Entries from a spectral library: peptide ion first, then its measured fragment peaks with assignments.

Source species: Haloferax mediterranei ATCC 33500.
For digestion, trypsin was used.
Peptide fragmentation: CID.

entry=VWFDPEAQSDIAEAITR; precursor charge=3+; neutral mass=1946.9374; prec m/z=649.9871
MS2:
60.045 : 10 "imm S"
70.068 : 12
72.080 : 19 "imm V"
84.044 : 18 "imm E-18"
86.096 : 100 "imm L/I"
87.098 : 6 "imm L/I iso1"
89.070 : 14
101.070 : 38 "imm Q"
102.056 : 11 "imm E"
127.086 : 29
132.077 : 7
159.089 : 6 "imm W"
175.118 : 10 "y1"
185.162 : 12
187.084 : 12
198.086 : 6 "int QS-18"
199.067 : 11
200.102 : 17 "int AQ"
201.124 : 21
215.138 : 6 "int IT"
216.098 : 9 "int QS"
227.101 : 10 "int PE"
241.130 : 8
258.159 : 25 "a2"
276.163 : 8 "y2"
286.155 : 66 "b2"
298.137 : 9 "int PEA"
316.149 : 12 "int SDI"
330.684 : 9 "y6^2"
387.119 : 16
388.176 : 7
389.253 : 26 "y3"
390.245 : 6
402.158 : 6 "int AQSD"
423.192 : 12
432.206 : 7
433.219 : 6 "b3"
460.285 : 38 "y4"
461.297 : 17
487.721 : 6
489.207 : 6
498.217 : 6
520.255 : 7 "a4"
541.214 : 9
543.288 : 9 "y10-18^2"
548.246 : 23 "b4"
552.787 : 11
565.130 : 6
571.128 : 7
589.326 : 59 "y5"
628.247 : 9
660.368 : 94 "y6"
662.366 : 11
700.851 : 15 "y13^2"
743.277 : 7
773.451 : 14 "y7"
774.346 : 29 "b6"
780.358 : 6
845.378 : 17 "b7"
845.898 : 10
888.478 : 17 "y8"
891.359 : 6
975.508 : 28 "y9"
1175.494 : 29 "b10"
Reliability: near certain

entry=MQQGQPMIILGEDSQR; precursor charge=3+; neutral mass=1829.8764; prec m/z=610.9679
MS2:
55.054 : 6
69.069 : 6
70.028 : 4
70.064 : 13 "imm P"
72.080 : 8
86.096 : 100 "imm L/I"
101.070 : 9 "imm Q"
102.054 : 4 "imm E"
110.070 : 6
114.093 : 4
159.073 : 9
169.063 : 5
186.086 : 6 "int QG"
199.180 : 13 "int II-28"
205.973 : 5
213.161 : 6
227.176 : 11 "int II"
228.175 : 5
229.112 : 5
243.145 : 4
260.106 : 5 "b2"
297.114 : 10
335.654 : 13
336.146 : 4
342.178 : 6
357.171 : 4
373.658 : 6
378.704 : 3
381.208 : 6
384.121 : 5
387.171 : 7
388.199 : 5
390.206 : 8 "y3"
441.199 : 3
442.203 : 9 "int QQGQ"
446.274 : 5
457.719 : 6
458.212 : 6
460.745 : 3
505.231 : 5 "y4"
507.242 : 4
514.263 : 9
524.412 : 4
558.265 : 6
562.237 : 5
564.670 : 3
572.205 : 5
573.246 : 11 "b5"
574.241 : 5
574.941 : 4
597.246 : 4
670.297 : 3 "b6"
691.297 : 40 "y6"
761.418 : 4
775.362 : 5
801.339 : 7 "b7"
804.377 : 19 "y7"
816.824 : 4
897.390 : 4 "b8-17"
914.422 : 13 "b8"
916.411 : 5
917.467 : 10 "y8"
935.487 : 4
982.477 : 4
Reliability: near certain

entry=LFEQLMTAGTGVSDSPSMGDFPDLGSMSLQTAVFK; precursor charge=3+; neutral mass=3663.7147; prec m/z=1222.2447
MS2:
70.064 : 34 "imm P"
86.095 : 50 "imm L/I"
147.111 : 58 "y1"
160.179 : 26
213.084 : 35
233.161 : 26 "a2"
245.132 : 32 "int LM"
277.116 : 35 "int FE"
294.181 : 97 "y2"
304.092 : 26
326.168 : 47 "int PDL"
357.134 : 23
375.165 : 22
390.195 : 28 "b3"
393.244 : 23 "y3"
396.225 : 24
415.157 : 42
464.289 : 41 "y4"
465.286 : 27
474.236 : 29 "int QLMT"
488.176 : 38 "int PSMGD"
503.296 : 21
518.259 : 31 "b4"
539.252 : 23
586.275 : 25
601.802 : 34
604.271 : 24
630.304 : 21
631.349 : 29 "b5"
693.401 : 48 "y6"
747.386 : 100 "y14^2"
758.331 : 34
762.385 : 47 "b6"
820.920 : 83 "y15^2"
863.438 : 29 "b7"
871.386 : 30
892.885 : 24
893.513 : 42 "y8"
916.458 : 36 "b8-18"
933.352 : 21
934.466 : 45 "b8"
971.427 : 26
973.480 : 21 "b9-18"
1024.539 : 27 "y9"
1065.013 : 82
1074.532 : 39 "b10-18"
1084.746 : 23
1088.423 : 24
1092.530 : 42 "b10"
1111.583 : 26 "y10"
1162.467 : 22
1168.594 : 81 "y11"
1209.060 : 28 "y23^2"
1211.582 : 21
1259.574 : 26
1259.630 : 21
1260.056 : 28
1281.667 : 40 "y12"
1309.511 : 21
1366.629 : 31
1397.292 : 22
1402.627 : 22
1493.761 : 71 "y14"
1518.696 : 23
Reliability: near certain

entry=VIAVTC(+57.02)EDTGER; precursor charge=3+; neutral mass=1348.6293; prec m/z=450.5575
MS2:
55.054 : 12
70.063 : 20
72.079 : 65 "imm V"
74.059 : 22 "imm T"
84.042 : 20
84.079 : 8
86.096 : 70 "imm L/I"
110.070 : 14
116.016 : 9
125.069 : 16
130.095 : 20
131.051 : 9
133.043 : 27 "imm C(cam)"
157.124 : 9
163.103 : 10
171.115 : 11 "int AV"
185.163 : 100 "a2"
203.120 : 8
208.029 : 12
213.159 : 70 "b2"
214.158 : 14
234.169 : 10
235.146 : 8
242.169 : 18
261.143 : 10
268.165 : 11
284.195 : 16 "b3"
286.589 : 9
312.187 : 9
332.653 : 21
361.185 : 18 "y3"
383.265 : 17 "b4"
387.193 : 16
397.705 : 18
398.174 : 10
429.866 : 18
431.431 : 21
435.486 : 16
443.830 : 14
462.234 : 21 "y4"
484.194 : 38 "y8^2"
485.316 : 12
487.723 : 26
488.203 : 11
551.230 : 9
555.177 : 11
559.241 : 8 "y5-18"
560.254 : 11
569.254 : 80 "y10^2"
569.757 : 94 "y10^2 iso1"
577.259 : 31 "y5"
579.324 : 12
618.786 : 20
619.204 : 8
619.285 : 26
626.344 : 8 "b6-18"
639.336 : 10
676.274 : 14
688.304 : 12
706.299 : 11 "y6"
747.388 : 9
888.404 : 8 "b8"
932.362 : 12
974.708 : 14
Reliability: very likely